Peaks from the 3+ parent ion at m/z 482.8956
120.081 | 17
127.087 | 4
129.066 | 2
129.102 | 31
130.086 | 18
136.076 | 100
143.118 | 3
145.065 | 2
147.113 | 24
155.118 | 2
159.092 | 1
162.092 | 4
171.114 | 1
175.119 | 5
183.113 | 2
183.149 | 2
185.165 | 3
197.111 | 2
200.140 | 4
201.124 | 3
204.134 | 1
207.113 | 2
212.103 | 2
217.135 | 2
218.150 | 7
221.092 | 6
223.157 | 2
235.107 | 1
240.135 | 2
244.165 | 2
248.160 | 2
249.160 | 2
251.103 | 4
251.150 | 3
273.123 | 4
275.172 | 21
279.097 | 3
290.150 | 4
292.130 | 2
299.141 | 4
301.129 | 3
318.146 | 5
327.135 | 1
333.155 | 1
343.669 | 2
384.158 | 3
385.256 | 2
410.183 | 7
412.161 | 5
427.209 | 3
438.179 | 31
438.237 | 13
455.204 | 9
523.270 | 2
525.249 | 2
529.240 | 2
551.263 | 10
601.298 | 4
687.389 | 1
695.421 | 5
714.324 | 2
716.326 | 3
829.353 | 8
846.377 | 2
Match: (+26.02)-QYHLYDYYGAK (likely)
Peak annotations:
127.087 a1
129.066 GA internal
129.102 y1-H2O
130.086 y1-NH3
136.076 imm(Y)
147.113 y1
200.140 y2-H2O
201.124 y2-NH3
218.150 y2
221.092 YG internal
223.157 HL-CO internal
251.103 YD-CO internal
251.150 HL internal
275.172 y3
279.097 YD internal
290.150 a2
292.130 YGA internal
299.141 YY-CO internal
301.129 YH internal
318.146 b2
327.135 YY internal
384.158 YYG internal
427.209 a3
438.179 b3-NH3
438.237 y4
455.204 b3
529.240 HLYD internal
551.263 b4-NH3
601.298 y5
714.324 b5-NH3
716.326 y6
829.353 b6-NH3
846.377 b6

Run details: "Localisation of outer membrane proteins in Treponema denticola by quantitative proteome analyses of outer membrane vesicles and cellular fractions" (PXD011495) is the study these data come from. The biological source of the sample is Treponema denticola ATCC 35405. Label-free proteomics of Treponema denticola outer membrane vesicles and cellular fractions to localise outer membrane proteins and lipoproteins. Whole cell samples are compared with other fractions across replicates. Sample details: strain: ATCC 35405. Enzyme used for proteolysis: trypsin. Spectra from Q Exactive, fragmentation method HCD.